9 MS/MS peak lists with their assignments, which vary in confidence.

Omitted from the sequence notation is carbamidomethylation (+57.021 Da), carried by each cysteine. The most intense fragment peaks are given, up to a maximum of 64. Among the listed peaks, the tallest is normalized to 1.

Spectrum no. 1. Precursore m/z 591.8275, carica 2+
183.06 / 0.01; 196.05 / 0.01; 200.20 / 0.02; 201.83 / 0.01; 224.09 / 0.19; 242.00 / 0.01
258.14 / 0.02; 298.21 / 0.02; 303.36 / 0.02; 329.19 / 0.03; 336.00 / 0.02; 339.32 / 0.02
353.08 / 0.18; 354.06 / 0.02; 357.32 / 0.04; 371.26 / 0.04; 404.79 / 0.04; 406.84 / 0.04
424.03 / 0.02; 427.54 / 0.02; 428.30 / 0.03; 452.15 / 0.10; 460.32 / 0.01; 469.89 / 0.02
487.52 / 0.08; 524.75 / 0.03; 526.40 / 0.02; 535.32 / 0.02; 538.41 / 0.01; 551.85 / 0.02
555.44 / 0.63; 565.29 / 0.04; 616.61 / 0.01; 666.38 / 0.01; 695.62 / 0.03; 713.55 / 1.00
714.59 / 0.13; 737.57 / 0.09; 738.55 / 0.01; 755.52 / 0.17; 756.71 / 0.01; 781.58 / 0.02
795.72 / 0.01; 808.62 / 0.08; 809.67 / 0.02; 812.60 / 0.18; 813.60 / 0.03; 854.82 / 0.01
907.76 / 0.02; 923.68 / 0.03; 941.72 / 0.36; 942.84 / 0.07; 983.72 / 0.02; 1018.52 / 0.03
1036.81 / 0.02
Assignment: (ac)-AQEVPEAIRK (confidence 0.65); else other (confidence 0.35)
Peak identities:
713.55 → y6
941.72 → y8
224.09 → b2-H2O
812.60 → y7
714.59 → y6 M+1
487.52 → y4
942.84 → y8 M+1
406.84 → y7++
357.32 → y6++
371.26 → b3
813.60 → y7 M+1
695.62 → y6-H2O
923.68 → y8-H2O
1018.52 → b9-H2O
535.32 → y9++
303.36 → y2

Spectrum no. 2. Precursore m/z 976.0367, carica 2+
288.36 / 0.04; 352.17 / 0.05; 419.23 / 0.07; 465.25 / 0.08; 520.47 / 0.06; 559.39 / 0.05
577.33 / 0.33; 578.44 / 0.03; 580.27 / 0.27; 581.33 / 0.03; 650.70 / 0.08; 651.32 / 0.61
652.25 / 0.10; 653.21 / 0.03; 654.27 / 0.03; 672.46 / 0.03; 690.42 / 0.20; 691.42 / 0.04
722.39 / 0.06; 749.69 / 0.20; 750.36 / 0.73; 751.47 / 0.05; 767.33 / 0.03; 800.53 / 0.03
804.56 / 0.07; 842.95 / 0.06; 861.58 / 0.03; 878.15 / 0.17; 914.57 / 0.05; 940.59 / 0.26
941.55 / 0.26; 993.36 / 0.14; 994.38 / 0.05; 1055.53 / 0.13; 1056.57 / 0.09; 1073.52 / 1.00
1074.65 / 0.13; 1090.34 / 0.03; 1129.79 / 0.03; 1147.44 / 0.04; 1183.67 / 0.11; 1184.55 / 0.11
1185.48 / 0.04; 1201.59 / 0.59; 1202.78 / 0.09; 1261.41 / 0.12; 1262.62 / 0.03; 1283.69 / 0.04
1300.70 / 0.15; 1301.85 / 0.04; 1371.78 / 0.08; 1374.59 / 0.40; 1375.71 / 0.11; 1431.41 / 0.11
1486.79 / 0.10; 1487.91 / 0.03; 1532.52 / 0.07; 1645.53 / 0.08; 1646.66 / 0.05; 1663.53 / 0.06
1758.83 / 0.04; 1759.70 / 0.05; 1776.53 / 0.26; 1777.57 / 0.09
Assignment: (+26)-VLLIDAVQDPGNLGTMIR (confidence 0.90)
Error: -1.0 ppm
Peak identities:
1073.52 → y10
750.36 → b7
651.32 → b6
1201.59 → y11
1374.59 → b13
577.33 → y5
580.27 → b5
690.42 → y6
878.15 → b8
1300.70 → y12
993.36 → b9
1055.53 → y10-H2O
1074.65 → y10 M+1
1261.41 → b12
1184.55 → y11-NH3
1375.71 → b13 M+1
652.25 → b6 M+1
1486.79 → y14
1202.78 → y11 M+1
1056.57 → y10-H2O M+1
1371.78 → y13
465.25 → b4
650.70 → y12++
804.56 → y7
419.23 → y3
722.39 → a7
559.39 → y5-H2O
751.47 → b7 M+1
352.17 → b3
994.38 → b9 M+1
1301.85 → y12 M+1
1185.48 → y11-NH3 M+1
1758.83 → b17-H2O
288.36 → y2
1283.69 → y12-NH3
691.42 → y6 M+1
1147.44 → b11
672.46 → y6-H2O
578.44 → y5 M+1
1487.91 → y14 M+1
800.53 → y15++
1090.34 → b10
581.33 → b5 M+1

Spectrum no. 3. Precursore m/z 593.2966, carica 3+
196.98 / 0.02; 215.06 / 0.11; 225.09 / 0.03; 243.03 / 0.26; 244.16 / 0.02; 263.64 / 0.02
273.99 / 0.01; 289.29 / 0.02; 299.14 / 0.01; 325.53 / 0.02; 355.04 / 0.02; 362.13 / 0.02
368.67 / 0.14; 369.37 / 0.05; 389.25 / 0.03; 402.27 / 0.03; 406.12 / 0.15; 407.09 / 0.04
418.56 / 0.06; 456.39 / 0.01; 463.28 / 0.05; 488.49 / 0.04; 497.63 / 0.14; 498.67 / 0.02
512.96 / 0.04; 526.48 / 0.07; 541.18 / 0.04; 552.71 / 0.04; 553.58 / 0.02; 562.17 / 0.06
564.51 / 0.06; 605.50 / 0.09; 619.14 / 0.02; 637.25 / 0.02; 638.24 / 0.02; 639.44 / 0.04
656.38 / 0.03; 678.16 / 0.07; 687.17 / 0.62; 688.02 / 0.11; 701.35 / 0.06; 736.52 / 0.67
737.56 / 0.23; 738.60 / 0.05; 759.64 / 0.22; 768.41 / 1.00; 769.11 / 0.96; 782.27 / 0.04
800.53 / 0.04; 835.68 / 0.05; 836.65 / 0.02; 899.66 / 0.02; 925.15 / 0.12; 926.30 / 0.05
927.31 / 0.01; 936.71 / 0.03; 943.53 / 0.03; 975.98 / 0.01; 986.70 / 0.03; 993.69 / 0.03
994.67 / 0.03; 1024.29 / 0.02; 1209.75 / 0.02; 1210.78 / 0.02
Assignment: (+26)-SEYYSEGTVPLHTLR (confidence 0.85); else other (confidence 0.15)
Error: -0.2 ppm
Peak identities:
768.41 → y13++
736.52 → y6
687.17 → y12++
243.03 → b2
737.56 → y6 M+1
759.64 → y13-H2O++
406.12 → b3
368.67 → y6++
497.63 → y9++
215.06 → a2
605.50 → y11++
526.48 → y4
418.56 → y7++
835.68 → y7
463.28 → b8-H2O++
639.44 → y5
407.09 → b3 M+1
993.69 → y9
943.53 → b8
389.25 → y3
225.09 → b2-H2O
656.38 → b5
994.67 → y9 M+1
936.71 → y8
638.24 → b5-H2O
836.65 → y7 M+1
1209.75 → y11

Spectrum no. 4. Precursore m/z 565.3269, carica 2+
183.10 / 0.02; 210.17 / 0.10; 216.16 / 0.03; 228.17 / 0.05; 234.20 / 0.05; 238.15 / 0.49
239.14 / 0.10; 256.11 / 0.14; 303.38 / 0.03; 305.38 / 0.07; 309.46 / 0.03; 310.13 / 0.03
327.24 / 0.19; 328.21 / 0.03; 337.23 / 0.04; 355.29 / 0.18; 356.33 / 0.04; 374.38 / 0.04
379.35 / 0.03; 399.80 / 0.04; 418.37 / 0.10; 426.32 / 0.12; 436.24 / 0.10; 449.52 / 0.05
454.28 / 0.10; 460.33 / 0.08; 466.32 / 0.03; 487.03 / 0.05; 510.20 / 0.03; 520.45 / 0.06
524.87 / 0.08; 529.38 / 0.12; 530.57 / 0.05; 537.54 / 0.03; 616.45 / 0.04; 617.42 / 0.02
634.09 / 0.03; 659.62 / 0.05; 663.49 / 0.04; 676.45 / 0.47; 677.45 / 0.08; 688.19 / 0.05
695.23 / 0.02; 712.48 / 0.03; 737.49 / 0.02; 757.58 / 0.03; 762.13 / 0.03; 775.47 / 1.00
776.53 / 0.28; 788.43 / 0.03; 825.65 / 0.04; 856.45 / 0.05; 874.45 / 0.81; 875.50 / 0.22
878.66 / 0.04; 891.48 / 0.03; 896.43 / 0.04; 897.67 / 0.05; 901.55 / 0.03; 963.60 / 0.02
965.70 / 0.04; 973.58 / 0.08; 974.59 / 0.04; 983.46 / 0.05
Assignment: (fo)-KVVVEEIASK (confidence 0.90)
Error: +0.2 ppm
Peak identities:
775.47 → y7
874.45 → y8
238.15 → b2-H2O
676.45 → y6
776.53 → y7 M+1
875.50 → y8 M+1
327.24 → a3
355.29 → b3
256.11 → b2
529.38 → y5-H2O
426.32 → a4
454.28 → b4
418.37 → y4
436.24 → b4-H2O
973.58 → y9
677.45 → y6 M+1
305.38 → y3
234.20 → y2
983.46 → b9
856.45 → y8-H2O
530.57 → y5-H2O M+1
228.17 → a2
896.43 → b8
974.59 → y9 M+1
825.65 → b7
356.33 → b3 M+1
878.66 → b8-H2O
337.23 → b3-H2O
965.70 → b9-H2O
216.16 → y2-H2O
757.58 → y7-H2O
712.48 → b6

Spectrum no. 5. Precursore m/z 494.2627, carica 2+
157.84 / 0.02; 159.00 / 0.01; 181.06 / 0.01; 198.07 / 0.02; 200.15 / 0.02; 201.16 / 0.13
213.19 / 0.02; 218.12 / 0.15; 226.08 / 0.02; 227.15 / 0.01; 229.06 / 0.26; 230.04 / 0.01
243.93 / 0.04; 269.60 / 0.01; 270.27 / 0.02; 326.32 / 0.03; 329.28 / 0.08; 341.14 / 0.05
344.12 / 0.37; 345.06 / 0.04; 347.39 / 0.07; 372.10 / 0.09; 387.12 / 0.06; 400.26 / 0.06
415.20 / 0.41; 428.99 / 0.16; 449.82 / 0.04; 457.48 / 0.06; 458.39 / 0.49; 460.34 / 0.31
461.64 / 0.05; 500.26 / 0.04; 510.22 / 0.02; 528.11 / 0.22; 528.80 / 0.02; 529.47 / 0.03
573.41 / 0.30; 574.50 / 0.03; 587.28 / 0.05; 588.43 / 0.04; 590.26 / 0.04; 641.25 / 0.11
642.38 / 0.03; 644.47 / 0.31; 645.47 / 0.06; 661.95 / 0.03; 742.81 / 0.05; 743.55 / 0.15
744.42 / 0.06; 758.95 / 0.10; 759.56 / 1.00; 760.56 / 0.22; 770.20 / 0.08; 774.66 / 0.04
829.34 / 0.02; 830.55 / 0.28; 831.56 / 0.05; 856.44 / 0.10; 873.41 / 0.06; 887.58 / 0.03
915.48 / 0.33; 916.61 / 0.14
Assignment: (+26)-MADAILEAK (confidence 0.90)
Error: +0.2 ppm
Peak identities:
759.56 → y7
415.20 → b4
344.12 → b3
460.34 → y4
644.47 → y6
573.41 → y5
830.55 → y8
229.06 → b2
760.56 → y7 M+1
528.11 → b5
218.12 → y2
201.16 → a2 or y2-NH3
641.25 → b6
770.20 → b7
329.28 → y3-H2O
347.39 → y3
645.47 → y6 M+1
831.56 → y8 M+1
500.26 → a5
574.50 → y5 M+1
642.38 → b6 M+1
326.32 → b3-H2O
200.15 → y2-H2O
510.22 → b5-H2O

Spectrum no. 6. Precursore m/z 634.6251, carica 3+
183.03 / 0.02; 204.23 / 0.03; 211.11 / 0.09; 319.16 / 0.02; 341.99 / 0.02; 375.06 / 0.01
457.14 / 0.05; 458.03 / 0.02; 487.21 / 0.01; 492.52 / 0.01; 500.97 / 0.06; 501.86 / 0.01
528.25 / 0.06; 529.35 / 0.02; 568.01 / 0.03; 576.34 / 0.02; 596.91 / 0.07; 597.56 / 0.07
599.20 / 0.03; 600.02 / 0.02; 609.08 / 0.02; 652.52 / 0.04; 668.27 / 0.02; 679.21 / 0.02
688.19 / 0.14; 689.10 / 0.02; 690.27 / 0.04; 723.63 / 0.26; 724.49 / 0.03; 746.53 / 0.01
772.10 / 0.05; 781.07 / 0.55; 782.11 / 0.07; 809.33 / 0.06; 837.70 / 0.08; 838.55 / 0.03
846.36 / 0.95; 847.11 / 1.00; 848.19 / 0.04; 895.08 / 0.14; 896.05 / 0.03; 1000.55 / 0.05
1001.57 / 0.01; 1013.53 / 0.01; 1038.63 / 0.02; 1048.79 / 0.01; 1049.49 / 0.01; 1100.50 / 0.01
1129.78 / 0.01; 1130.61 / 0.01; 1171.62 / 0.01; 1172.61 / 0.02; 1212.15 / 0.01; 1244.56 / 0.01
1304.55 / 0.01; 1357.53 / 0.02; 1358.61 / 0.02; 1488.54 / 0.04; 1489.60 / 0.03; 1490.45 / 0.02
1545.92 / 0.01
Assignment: (+26)-LAMDAASSEFYNKEDGK (confidence 0.80); else other (confidence 0.20)
Peak identities:
846.36 → y15++
781.07 → y14++
723.63 → y13++
688.19 → y12++
211.11 → b2
500.97 → y8++
528.25 → b5
1000.55 → y8
457.14 → b4
652.52 → y11++
690.27 → y6
204.23 → y2
599.20 → b6
183.03 → a2
576.34 → y5
609.08 → y10++
529.35 → b5 M+1
1001.57 → y8 M+1
1049.49 → b10

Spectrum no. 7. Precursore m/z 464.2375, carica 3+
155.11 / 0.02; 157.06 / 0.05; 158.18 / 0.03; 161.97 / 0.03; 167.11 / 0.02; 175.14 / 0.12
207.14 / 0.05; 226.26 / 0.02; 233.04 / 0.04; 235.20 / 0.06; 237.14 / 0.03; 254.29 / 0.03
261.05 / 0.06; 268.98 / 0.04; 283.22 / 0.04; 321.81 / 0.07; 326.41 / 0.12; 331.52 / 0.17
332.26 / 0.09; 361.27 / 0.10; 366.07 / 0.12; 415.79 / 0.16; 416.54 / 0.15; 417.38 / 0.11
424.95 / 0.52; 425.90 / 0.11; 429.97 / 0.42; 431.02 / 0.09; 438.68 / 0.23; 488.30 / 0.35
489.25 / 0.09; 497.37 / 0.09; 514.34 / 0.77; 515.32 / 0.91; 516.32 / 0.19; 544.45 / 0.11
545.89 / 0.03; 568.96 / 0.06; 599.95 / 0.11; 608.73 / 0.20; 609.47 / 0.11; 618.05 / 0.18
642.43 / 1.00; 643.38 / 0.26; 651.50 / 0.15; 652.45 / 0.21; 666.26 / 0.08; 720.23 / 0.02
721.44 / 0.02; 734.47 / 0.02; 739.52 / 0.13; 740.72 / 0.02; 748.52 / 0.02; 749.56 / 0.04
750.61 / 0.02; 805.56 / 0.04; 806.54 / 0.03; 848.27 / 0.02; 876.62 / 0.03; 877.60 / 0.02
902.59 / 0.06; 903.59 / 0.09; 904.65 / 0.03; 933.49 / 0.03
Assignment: RPYAPGPHGPGQ(deam)R (confidence 0.98)
Error: +0.4 ppm
Peak identities:
642.43 → b6
515.32 → y5
429.97 → b8-H2O++
643.38 → b6 M+1
438.68 → b8++
652.45 → y6
516.32 → y5 M+1
618.05 → y12++
739.52 → b7
175.14 → y1
544.45 → b11++
599.95 → b12-H2O++
361.27 → y3
497.37 → y5-H2O
903.59 → y9
321.81 → b6++
749.56 → y7
254.29 → b2
237.14 → b2-NH3
904.65 → y9 M+1
876.62 → b8
933.49 → b9
721.44 → b7-H2O
226.26 → a2
750.61 → y7 M+1
740.72 → b7 M+1
877.60 → b8 M+1

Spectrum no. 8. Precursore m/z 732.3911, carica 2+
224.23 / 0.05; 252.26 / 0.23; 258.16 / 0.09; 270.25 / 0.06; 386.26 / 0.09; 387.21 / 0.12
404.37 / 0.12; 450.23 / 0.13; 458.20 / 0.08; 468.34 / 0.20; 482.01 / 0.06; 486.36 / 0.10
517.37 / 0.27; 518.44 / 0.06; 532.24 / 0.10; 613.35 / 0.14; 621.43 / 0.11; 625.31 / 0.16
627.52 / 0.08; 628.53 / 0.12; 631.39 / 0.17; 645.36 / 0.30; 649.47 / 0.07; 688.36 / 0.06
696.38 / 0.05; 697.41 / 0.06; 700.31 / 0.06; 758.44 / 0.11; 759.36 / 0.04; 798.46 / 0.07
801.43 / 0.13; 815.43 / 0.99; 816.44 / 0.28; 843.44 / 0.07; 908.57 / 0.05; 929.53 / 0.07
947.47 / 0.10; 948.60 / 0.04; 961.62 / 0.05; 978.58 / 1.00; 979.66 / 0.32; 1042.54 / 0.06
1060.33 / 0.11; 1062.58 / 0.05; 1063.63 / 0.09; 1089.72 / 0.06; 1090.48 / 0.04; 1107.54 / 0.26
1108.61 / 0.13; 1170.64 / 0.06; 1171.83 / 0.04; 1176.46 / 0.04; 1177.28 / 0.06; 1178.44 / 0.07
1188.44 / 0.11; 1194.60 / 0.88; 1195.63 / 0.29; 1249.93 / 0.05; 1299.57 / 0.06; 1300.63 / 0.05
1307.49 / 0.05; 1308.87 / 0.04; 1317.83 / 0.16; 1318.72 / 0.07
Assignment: (fo)-KLSEYGLQLQEK (confidence 0.90)
Error: +0.6 ppm
Peak identities:
978.58 → y8
815.43 → y7
1194.60 → y10
979.66 → y8 M+1
645.36 → y5
1195.63 → y10 M+1
816.44 → y7 M+1
517.37 → y4
1107.54 → y9
252.26 → b2-H2O
468.34 → b4-H2O
631.39 → b5-H2O
1317.83 → b11
1108.61 → y9 M+1
801.43 → b7-H2O
404.37 → y3
387.21 → y3-NH3
1060.33 → b9
621.43 → a5
1188.44 → b10
758.44 → y6
486.36 → b4
947.47 → b8
386.26 → y3-H2O
258.16 → y2-H2O
458.20 → a4
649.47 → b5
929.53 → b8-H2O
1318.72 → b11 M+1
798.46 → y7-NH3
1042.54 → b9-H2O
688.36 → b6-H2O
270.25 → b2
1299.57 → b11-H2O
1170.64 → b10-H2O
518.44 → y4 M+1
961.62 → y8-NH3
1307.49 → y11
759.36 → y6 M+1
1176.46 → y10-H2O
948.60 → b8 M+1
1171.83 → b10-H2O M+1

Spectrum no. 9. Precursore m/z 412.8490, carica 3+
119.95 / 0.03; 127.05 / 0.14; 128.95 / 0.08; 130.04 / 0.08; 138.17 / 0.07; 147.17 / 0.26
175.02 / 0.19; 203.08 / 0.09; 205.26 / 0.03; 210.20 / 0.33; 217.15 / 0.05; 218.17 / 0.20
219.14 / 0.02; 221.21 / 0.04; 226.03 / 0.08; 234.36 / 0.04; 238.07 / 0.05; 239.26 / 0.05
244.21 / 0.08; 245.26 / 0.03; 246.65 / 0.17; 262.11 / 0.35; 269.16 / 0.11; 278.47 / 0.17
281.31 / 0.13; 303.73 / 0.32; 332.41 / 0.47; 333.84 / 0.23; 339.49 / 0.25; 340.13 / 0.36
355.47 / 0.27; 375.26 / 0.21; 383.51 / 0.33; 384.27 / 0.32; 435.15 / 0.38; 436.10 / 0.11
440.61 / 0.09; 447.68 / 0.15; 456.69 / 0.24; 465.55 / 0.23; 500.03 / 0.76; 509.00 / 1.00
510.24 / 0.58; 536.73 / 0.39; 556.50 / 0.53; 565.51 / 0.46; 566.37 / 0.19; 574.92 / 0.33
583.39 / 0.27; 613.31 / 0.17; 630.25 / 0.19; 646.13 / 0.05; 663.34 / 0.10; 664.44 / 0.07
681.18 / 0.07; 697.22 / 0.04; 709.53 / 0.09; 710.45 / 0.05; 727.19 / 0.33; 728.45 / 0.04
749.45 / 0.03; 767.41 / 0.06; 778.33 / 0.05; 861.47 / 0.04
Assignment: AMHTDGNTFDK (confidence 0.99)
Error: +0.9 ppm
Peak identities:
510.24 → y4
536.73 → b10-H2O++
340.13 → b3
262.11 → y2
727.19 → b7
583.39 → y10++
147.17 → y1
175.02 → a2
278.47 → b5++
613.31 → b6
663.34 → y6-H2O
203.08 → b2
130.04 → y1-NH3
244.21 → y2-H2O
681.18 → y6
778.33 → y7-H2O
221.21 → b4++
205.26 → y3++
119.95 → immonium F

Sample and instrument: In terms of species, the sample is from Bacillus subtilis subsp. subtilis str. 168. The study looks for new ribosome rescue factors in Bacillus subtilis and identifies YlmH as a ribosome-associated quality control factor. Proteomics of anti-FLAG pull-downs (YlmH-FLAG, other tagged proteins and an untagged control) confirmed that YlmH co-purifies with 50S ribosomal subunit proteins. Enzymatic digestion was performed using trypsin. Measurements were performed with Q Exactive Plus as the instrument. The fragment scans are low resolution (about ±0.5 m/z).